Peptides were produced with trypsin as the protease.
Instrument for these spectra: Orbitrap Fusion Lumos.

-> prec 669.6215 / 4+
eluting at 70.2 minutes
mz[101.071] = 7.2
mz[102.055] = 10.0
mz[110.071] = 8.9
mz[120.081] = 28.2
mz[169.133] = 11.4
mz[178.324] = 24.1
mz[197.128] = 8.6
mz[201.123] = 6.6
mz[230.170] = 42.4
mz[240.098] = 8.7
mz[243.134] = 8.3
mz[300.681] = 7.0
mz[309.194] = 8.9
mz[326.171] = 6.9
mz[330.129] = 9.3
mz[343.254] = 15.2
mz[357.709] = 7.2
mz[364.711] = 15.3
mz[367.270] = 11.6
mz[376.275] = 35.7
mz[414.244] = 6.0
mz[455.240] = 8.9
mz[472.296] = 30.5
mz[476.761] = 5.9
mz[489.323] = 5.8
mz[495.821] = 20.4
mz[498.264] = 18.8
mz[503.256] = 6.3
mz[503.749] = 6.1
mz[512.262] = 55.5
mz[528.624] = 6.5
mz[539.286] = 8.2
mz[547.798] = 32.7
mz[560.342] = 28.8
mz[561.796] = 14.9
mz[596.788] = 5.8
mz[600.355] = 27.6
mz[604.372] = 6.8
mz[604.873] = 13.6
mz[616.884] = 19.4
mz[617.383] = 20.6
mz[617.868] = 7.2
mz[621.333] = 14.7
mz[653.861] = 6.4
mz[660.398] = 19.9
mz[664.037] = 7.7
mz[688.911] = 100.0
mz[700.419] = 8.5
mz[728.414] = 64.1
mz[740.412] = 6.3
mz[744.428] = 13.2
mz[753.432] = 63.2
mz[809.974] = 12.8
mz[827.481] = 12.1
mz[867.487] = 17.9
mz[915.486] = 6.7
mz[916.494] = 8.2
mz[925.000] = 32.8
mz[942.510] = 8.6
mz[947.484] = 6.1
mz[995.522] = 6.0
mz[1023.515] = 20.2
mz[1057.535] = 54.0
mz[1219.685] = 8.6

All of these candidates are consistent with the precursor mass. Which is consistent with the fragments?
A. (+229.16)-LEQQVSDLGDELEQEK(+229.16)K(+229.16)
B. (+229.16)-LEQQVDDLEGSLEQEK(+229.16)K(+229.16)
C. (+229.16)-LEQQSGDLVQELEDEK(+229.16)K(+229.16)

Candidate B.

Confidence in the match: confident, 99%
Peak identities: Imm-Q at 101.071; Imm-E at 102.055; int(SL) at 201.123; intact tag at 230.170; int(LE) at 243.134; int(VDD) at 330.129; b1 at 343.254; y2++ at 367.270; y1 at 376.275; b2 at 472.296; y4++ at 495.821; y5++ at 560.342; b3 at 600.355; y6++ at 616.884; y6++ 13C at 617.383; y7++ at 660.398; y8++ at 688.911; a4 at 700.419; b4 at 728.414; y9-H2O++ at 744.428; y9++ at 753.432; y10++ at 809.974; b5 at 827.481; y11++ at 867.487; y12-NH3++ at 916.494; y12++ at 925.000; b6 at 942.510; b7 at 1057.535